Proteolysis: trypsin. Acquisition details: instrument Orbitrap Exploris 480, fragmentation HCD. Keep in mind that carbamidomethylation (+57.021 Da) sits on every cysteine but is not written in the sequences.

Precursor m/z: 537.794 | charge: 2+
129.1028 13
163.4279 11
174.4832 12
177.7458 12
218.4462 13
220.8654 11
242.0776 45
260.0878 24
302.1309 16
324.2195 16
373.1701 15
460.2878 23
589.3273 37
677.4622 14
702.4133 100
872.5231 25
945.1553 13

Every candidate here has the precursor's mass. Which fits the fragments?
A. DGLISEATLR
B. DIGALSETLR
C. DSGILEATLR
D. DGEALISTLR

C, that is, DSGILEATLR. Totals of matched b and y ions: 2 for A, 0 for B, 6 for C and 0 for D.

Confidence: 0.99
Ion assignments:
- 460.29: y4
- 589.33: y5
- 702.41: y6
- 872.52: y8
- 260.09: b3
- 373.17: b4
- 242.08: b3-H2O